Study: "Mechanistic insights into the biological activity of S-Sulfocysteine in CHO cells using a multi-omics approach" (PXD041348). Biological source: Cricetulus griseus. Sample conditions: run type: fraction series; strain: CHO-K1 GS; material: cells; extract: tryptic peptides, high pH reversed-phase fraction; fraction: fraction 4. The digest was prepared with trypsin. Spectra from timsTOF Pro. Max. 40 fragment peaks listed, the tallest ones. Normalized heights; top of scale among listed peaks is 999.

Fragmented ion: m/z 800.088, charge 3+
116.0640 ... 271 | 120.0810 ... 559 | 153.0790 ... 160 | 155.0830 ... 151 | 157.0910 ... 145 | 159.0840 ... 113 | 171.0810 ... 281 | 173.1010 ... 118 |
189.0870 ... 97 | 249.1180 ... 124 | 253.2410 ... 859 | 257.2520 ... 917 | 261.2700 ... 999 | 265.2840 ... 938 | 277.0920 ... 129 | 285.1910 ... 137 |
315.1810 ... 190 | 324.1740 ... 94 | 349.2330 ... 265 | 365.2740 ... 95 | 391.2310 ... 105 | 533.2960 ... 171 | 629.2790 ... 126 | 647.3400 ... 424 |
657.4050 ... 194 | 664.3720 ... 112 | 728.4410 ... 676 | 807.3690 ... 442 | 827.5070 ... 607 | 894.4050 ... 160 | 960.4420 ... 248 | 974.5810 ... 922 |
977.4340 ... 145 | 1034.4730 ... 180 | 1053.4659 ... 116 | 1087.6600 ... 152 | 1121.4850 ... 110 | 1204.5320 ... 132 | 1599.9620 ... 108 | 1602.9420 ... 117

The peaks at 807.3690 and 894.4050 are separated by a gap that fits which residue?
The distance between the peaks is 87.0360, which fits the residue mass of serine (S), 87.0320.

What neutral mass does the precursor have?
A neutral mass of 2397.242 Da follows from (m/z − 1.00728) × 3.

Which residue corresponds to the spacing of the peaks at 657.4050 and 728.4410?
That is a gap of 71.0360, so it matches alanine (A) (residue mass 71.0371).

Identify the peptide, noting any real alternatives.
[TMTpro]-NNNC[Carbamidomethyl]STGSTALFVAQQLIR
Confidence: confident, 99%

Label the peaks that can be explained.
Imm-F (120.0810); b2 (533.2960); b3 (647.3400); y5 (657.4050); y6 (728.4410); b4 (807.3690); y7 (827.5070); b5 (894.4050); y8 (974.5810); b6-H2O (977.4340); b7-H2O (1034.4730); y9 (1087.6600); b8-H2O (1121.4850)